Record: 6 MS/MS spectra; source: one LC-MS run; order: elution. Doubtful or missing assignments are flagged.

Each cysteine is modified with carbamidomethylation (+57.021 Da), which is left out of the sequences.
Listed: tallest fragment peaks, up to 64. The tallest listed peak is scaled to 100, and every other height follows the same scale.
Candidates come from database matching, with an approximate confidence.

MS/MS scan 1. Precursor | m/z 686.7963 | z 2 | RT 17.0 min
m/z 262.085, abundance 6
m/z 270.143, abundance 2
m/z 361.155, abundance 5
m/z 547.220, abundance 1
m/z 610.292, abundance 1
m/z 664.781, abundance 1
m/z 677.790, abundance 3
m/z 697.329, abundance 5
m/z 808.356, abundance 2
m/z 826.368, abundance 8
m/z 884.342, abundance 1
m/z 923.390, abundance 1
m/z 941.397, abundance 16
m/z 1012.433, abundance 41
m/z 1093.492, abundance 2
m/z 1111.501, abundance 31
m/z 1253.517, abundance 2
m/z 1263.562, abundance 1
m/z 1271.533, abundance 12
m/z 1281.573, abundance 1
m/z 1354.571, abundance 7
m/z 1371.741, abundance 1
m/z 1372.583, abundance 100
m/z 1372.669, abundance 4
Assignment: unknown

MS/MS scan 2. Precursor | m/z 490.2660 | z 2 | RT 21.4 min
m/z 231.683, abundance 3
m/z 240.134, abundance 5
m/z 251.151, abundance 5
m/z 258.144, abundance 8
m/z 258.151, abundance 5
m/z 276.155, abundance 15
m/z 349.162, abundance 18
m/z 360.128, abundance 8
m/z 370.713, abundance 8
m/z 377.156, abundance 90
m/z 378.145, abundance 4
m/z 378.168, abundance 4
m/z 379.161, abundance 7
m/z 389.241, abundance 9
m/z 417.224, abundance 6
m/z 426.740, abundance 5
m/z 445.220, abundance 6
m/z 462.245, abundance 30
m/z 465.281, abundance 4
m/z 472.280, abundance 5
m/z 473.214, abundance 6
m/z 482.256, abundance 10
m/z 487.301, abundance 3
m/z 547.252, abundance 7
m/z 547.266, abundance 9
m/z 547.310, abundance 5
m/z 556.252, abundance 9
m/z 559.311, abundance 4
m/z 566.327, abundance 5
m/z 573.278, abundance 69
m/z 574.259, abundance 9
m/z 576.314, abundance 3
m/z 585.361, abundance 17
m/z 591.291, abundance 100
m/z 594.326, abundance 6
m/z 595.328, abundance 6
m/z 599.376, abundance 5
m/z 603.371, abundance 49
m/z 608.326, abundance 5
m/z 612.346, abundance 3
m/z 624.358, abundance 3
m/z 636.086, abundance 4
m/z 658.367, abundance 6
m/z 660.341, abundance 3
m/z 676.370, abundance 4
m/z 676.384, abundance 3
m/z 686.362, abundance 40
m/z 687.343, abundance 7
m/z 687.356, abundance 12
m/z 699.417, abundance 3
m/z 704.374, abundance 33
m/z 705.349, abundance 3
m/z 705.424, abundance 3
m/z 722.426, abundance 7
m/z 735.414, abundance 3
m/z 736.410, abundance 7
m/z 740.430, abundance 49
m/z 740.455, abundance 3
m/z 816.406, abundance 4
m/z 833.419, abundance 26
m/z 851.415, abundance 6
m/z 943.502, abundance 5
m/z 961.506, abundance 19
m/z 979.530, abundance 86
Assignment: not identified

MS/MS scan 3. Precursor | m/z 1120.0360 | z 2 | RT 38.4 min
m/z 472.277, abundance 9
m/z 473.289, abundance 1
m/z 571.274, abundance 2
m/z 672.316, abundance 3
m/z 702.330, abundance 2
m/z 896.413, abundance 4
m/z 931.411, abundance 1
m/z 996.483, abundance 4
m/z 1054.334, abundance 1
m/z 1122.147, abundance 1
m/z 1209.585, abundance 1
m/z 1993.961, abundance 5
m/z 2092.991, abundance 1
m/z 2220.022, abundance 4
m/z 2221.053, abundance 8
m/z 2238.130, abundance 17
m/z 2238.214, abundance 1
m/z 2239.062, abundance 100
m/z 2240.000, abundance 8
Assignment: not identified

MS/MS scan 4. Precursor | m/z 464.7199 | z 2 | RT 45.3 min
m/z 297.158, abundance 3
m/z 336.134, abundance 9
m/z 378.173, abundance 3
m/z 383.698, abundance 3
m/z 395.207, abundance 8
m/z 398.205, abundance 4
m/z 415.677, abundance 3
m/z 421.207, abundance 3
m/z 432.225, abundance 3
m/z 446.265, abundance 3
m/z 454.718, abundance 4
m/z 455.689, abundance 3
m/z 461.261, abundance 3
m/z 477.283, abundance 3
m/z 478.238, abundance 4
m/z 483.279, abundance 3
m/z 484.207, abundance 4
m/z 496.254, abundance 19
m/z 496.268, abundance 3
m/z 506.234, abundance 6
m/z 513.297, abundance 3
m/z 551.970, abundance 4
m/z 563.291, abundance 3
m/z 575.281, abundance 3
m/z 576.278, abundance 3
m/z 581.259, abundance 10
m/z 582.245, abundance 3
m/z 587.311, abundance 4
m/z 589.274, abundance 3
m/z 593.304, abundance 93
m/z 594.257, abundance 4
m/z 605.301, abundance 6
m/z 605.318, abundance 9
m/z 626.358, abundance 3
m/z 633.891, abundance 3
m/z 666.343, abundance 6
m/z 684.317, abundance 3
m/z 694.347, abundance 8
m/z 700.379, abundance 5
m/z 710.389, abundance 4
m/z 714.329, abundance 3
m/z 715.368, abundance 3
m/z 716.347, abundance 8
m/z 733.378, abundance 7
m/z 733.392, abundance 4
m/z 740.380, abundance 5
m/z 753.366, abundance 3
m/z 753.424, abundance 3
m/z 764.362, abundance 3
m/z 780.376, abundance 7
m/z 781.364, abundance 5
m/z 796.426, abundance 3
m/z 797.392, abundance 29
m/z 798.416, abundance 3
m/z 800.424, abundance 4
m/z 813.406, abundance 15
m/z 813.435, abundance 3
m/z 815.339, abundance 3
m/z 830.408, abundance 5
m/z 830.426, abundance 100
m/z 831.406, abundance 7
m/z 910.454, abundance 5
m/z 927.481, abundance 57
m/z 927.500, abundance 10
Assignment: none found

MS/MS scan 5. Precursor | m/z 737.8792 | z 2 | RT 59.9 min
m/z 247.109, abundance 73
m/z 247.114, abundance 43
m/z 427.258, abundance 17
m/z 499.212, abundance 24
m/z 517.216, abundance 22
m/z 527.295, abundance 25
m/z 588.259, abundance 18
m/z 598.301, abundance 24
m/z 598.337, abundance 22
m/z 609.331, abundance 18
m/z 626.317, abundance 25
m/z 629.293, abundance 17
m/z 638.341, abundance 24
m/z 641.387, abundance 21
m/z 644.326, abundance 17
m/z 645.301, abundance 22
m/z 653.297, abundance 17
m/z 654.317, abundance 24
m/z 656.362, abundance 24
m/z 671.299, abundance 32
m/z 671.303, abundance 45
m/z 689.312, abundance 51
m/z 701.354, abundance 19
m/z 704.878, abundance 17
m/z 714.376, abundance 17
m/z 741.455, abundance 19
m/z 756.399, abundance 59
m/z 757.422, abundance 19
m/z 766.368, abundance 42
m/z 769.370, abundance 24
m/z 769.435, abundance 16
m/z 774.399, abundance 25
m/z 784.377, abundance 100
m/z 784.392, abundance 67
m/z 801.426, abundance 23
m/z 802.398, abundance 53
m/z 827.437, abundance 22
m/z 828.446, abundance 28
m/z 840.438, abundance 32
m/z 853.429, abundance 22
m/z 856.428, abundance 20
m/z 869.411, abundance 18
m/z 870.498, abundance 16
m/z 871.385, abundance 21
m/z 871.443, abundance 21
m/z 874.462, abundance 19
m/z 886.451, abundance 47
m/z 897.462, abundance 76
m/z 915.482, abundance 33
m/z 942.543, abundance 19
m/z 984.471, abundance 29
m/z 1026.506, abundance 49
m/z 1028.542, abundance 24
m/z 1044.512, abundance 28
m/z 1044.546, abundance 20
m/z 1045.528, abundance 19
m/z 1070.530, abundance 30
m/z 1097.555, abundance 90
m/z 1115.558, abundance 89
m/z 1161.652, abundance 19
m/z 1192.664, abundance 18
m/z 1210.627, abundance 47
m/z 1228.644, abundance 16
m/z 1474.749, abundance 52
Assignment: none found

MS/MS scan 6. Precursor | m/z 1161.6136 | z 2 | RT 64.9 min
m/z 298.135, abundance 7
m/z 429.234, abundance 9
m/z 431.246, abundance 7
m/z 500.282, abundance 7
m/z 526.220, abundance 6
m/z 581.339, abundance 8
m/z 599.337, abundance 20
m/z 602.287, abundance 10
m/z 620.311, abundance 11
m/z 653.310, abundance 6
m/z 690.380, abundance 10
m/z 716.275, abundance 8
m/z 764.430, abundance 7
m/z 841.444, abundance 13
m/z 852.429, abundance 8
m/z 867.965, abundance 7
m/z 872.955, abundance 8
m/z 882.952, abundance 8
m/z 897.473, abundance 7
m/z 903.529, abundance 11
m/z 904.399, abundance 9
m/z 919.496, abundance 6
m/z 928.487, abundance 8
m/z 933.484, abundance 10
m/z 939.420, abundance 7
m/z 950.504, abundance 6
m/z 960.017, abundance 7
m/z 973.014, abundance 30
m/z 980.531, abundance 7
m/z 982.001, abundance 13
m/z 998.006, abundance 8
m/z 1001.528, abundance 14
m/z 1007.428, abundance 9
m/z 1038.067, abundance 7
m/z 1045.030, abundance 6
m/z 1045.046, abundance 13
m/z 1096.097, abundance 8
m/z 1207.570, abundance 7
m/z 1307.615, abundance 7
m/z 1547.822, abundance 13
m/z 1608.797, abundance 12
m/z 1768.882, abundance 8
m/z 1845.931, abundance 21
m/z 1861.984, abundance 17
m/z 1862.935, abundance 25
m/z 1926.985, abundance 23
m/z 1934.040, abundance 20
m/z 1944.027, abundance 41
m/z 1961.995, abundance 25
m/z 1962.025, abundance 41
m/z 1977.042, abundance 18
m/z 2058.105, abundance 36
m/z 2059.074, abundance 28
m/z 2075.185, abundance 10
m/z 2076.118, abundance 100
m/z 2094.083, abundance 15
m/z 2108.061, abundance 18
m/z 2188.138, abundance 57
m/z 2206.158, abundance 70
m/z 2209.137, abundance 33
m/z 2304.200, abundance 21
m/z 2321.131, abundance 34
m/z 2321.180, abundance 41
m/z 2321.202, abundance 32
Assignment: unknown
Several fragments fit a peptide of similar m/z: VTIADVNQSNGVIHVVDTVLMP/2 at m/z 1161.12, with b6 599.34 | b8 841.44 | b15 1547.82 | b19 1962.03 | b21 2206.16

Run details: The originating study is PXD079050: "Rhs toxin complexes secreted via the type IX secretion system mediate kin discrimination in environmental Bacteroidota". This one is from Chryseobacterium nematophagum. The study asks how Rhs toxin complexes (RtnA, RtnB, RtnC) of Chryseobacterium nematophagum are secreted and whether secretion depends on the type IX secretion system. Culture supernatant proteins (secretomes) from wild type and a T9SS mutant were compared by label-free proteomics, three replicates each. Protein cleavage by trypsin. The data come from timsTOF HT.